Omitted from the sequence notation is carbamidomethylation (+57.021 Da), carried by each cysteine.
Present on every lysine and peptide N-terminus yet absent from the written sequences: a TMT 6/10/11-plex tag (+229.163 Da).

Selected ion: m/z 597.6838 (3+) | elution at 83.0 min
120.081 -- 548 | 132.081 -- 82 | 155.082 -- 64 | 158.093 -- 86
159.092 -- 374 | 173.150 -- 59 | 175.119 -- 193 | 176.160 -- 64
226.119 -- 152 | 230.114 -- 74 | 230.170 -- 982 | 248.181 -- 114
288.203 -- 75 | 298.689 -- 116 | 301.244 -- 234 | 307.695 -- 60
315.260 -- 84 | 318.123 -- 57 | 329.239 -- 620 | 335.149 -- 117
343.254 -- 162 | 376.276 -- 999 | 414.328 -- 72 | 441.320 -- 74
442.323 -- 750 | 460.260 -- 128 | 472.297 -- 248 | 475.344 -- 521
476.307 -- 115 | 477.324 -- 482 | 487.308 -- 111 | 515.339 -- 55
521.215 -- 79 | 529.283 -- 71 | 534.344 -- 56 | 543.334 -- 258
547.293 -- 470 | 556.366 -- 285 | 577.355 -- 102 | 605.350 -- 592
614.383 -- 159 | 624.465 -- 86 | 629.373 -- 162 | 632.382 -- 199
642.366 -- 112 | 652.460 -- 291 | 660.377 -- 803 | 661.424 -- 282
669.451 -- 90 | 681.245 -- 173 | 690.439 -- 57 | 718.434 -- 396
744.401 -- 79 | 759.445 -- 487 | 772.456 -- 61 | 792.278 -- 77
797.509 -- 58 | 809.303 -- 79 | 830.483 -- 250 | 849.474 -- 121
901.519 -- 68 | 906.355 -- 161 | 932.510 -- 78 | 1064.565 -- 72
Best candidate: TESIVAATQWVK
Conf.: 99%
Modified residues: only the fixed ones
Calculated monoisotopic mass: 1790.0344 Da
Precursor mass error: -2.7 ppm
Bonds covered: 9 of 11
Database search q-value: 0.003
Neutral mass: 1790.030 Da
Residues whose order the peaks leave open: T1-E2, T8-Q9
Peak annotations:
120.081 -- 548 ? | 132.081 -- 82 ? | 155.082 -- 64 ? | 158.093 -- 86 ?
159.092 -- 374 W immonium | 173.150 -- 59 ? | 175.119 -- 193 ? | 176.160 -- 64 ?
226.119 -- 152 ? | 230.114 -- 74 ? | 230.170 -- 982 tag ion | 248.181 -- 114 ?
288.203 -- 75 ? | 298.689 -- 116 ? | 301.244 -- 234 ? | 307.695 -- 60 ?
315.260 -- 84 ? | 318.123 -- 57 ? | 329.239 -- 620 ? | 335.149 -- 117 ?
343.254 -- 162 ? | 376.276 -- 999 y1+ | 414.328 -- 72 ? | 441.320 -- 74 ?
442.323 -- 750 ? | 460.260 -- 128 b2+ | 472.297 -- 248 ? | 475.344 -- 521 y2+
476.307 -- 115 ? | 477.324 -- 482 ? | 487.308 -- 111 ? | 515.339 -- 55 ?
521.215 -- 79 ? | 529.283 -- 71 b3-H2O+ | 534.344 -- 56 ? | 543.334 -- 258 ?
547.293 -- 470 b3+ | 556.366 -- 285 ? | 577.355 -- 102 ? | 605.350 -- 592 ?
614.383 -- 159 ? | 624.465 -- 86 ? | 629.373 -- 162 ? | 632.382 -- 199 a4+
642.366 -- 112 b4-H2O+ | 652.460 -- 291 ? | 660.377 -- 803 b4+ | 661.424 -- 282 y3+
669.451 -- 90 ? | 681.245 -- 173 ? | 690.439 -- 57 ? | 718.434 -- 396 ?
744.401 -- 79 ? | 759.445 -- 487 b5+ | 772.456 -- 61 y4-NH3+ | 792.278 -- 77 ?
797.509 -- 58 ? | 809.303 -- 79 ? | 830.483 -- 250 b6+ | 849.474 -- 121 ?
901.519 -- 68 b7+ | 906.355 -- 161 ? | 932.510 -- 78 ? | 1064.565 -- 72 ?
Likely also present: VIPLFSPQCGECR/3 at m/z 597.97, with y1+ = 175.119, y2+ = 335.149, b2+ = 442.323, y4+ = 521.215, b4+ = 652.460, y5+ = 681.245, y6+ = 809.303, y7+ = 906.355

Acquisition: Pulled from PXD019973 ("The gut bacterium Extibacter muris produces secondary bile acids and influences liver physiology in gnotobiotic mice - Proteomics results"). The sample is from Mus musculus. Recorded for this sample: material: liver. The enzyme used for digestion was trypsin. Instrument used: Q Exactive HF.